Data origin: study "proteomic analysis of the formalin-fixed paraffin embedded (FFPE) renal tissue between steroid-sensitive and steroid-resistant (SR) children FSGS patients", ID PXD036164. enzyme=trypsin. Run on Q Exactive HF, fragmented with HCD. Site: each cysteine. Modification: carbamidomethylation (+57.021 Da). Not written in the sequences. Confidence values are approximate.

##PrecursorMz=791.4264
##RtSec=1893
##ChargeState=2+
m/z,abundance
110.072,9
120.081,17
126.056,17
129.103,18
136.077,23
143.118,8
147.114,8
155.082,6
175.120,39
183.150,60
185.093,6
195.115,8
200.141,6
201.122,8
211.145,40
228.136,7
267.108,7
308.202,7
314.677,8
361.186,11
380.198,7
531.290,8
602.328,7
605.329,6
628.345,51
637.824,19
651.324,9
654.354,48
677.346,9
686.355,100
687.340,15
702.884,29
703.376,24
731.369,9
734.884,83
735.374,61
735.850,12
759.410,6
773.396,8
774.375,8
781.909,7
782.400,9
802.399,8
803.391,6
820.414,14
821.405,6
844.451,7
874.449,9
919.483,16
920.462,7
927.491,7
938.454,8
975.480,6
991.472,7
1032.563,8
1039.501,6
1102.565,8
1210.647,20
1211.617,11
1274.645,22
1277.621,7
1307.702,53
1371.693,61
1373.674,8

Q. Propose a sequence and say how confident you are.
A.
1. LPPPSVM(ox)IEEINAR - 0.99

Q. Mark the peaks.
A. y1+ (175.120); a2+ (183.150); internal-PS (185.093); internal-PP (195.115); internal-IN-CO (200.141); b2+ (211.145); internal-IN (228.136); b3+ (308.202); y5+ (602.328); y11++ (637.824); y12-CH4SO++ (654.354); y12-H2O++ (677.346); y12++ (686.355); y13-CH4SO++ (702.884); y6+ (731.369); y13++ (734.884); y7+ (844.451); y8-CH4SO+ (927.491); y8+ (991.472); y11-CH4SO+ (1210.647); y11+ (1274.645); y12-CH4SO+ (1307.702); y12+ (1371.693)

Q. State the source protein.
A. Flavin-containing monooxygenase 1 (FMO1, Q01740), residues 399 to 412.

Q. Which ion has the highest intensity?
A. Ion y12++ is the peak at m/z 686.355: the last 12 residues (PPSVMIEEINAR), charge 2+.

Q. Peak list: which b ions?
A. b2 and b3.